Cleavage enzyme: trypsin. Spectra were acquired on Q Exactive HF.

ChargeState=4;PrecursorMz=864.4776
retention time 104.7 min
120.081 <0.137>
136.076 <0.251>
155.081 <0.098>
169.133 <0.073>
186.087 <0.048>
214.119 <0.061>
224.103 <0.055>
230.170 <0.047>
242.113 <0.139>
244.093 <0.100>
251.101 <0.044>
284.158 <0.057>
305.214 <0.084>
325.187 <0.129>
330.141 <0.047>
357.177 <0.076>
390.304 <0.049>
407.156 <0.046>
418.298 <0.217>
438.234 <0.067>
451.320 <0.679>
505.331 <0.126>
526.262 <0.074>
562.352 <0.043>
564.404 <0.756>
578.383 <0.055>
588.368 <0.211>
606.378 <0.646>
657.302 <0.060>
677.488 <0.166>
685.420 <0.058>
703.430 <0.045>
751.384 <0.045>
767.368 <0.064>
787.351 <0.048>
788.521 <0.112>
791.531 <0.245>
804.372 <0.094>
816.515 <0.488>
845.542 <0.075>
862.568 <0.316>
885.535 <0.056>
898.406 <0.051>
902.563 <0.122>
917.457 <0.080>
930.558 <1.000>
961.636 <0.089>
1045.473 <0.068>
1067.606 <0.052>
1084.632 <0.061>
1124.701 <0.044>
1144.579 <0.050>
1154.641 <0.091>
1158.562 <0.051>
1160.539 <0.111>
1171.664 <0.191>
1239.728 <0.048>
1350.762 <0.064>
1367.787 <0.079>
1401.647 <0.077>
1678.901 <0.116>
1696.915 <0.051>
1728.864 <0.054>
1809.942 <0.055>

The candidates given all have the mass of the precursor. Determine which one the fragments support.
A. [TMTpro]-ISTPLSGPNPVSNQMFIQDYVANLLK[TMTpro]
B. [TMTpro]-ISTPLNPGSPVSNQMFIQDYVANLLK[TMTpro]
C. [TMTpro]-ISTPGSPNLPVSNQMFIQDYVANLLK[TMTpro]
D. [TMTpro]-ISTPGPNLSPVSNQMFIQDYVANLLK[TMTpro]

Answer: B
The b and y ions that match come to 16 for A, 18 for B, 15 for C and 16 for D.

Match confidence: 99%
What each peak is: 451.320 -> y1 +K[TMTpro]; 564.404 -> y2 +L; 677.488 -> y3 +L; 791.531 -> y4 +N; 862.568 -> y5 +A; 961.636 -> y6 +V; 1124.701 -> y7 +Y; 1239.728 -> y8 +D; 418.298 -> b1 +[TMTpro]-I; 505.331 -> b2 +S; 606.378 -> b3 +T; 703.430 -> b4 +P; 816.515 -> b5 +L; 930.558 -> b6 +N; 1084.632 -> b8 +PG; 1171.664 -> b9 +S; 1367.787 -> b11 +PV; 1696.915 -> b14 +SNQ; 845.542 -> y5-NH3; 588.368 -> b3-H2O; 685.420 -> b4-H2O; 1067.606 -> b8-NH3; 1154.641 -> b9-NH3; 1350.762 -> b11-NH3; 1678.901 -> b14-H2O; 1809.942 -> b15-H2O; 390.304 -> a1; 578.383 -> a3; 788.521 -> a5; 902.563 -> a6; 155.081 -> int(PG); 186.087 -> int(AN); 224.103 -> int(PGS-H2O); 242.113 -> int(PGS); 244.093 -> int(QD); 325.187 -> int(PLN); 330.141 -> int(SNQ); 357.177 -> int(IQD); 407.156 -> int(QDY); 438.234 -> int(PGSPV); 526.262 -> int(PVSNQ); 657.302 -> int(PVSNQM); 120.081 -> immonium F; 136.076 -> immonium Y; 305.214 -> tag ion